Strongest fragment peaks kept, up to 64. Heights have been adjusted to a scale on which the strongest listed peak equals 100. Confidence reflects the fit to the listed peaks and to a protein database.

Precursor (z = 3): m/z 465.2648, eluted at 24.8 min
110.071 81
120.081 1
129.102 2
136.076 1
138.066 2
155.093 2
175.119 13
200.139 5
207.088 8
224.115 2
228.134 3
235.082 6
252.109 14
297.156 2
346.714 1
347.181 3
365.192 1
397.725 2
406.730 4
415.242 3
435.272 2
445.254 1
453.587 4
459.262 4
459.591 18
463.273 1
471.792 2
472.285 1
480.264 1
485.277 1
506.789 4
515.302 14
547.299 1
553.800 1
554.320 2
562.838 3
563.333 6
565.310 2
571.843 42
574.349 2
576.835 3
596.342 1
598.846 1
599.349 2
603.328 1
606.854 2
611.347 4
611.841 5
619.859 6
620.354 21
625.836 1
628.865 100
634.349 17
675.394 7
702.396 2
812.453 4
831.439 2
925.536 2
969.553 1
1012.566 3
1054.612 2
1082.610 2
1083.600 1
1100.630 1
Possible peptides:
#1 HNLSLHTRFIR (prob. 0.99)
Modifications: none
Backbone bonds with an ion: 8 of 10
Annotated peaks:
m/z 628.865: y(10)++
m/z 110.071: immonium H
m/z 571.843: y(9)++
m/z 620.354: y(10)-NH3++
m/z 459.591: p-NH3+++
m/z 252.109: b(2)
m/z 515.302: y(8)++
m/z 175.119: y(1)
m/z 675.394: y(5)-NH3
m/z 563.333: y(9)-NH3++
m/z 619.859: y(10)-H2O++
m/z 235.082: b(2)-NH3
m/z 200.139: int NL-CO
m/z 406.730: y(6)-NH3++
m/z 812.453: y(6)-NH3
m/z 506.789: y(8)-NH3++
m/z 459.262: p-H2O+++
m/z 347.181: b(3)-H2O
m/z 228.134: int NL
m/z 562.838: y(9)-H2O++
m/z 1012.566: y(8)-NH3
m/z 415.242: y(6)++
m/z 435.272: y(3)
m/z 565.310: b(5)
m/z 574.349: y(4)-NH3
m/z 224.115: a(2)
m/z 925.536: y(7)-NH3
m/z 480.264: b(8)++
m/z 463.273: y(7)-NH3++
m/z 553.800: b(9)++
m/z 547.299: b(5)-H2O
m/z 365.192: b(3)
m/z 120.081: immonium F
m/z 346.714: y(5)++

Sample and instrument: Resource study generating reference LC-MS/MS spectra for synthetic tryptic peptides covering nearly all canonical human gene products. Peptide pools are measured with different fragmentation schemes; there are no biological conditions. The sample: run type: standard. The data were collected using HCD fragmentation. Origin: chemical peptide synthesis.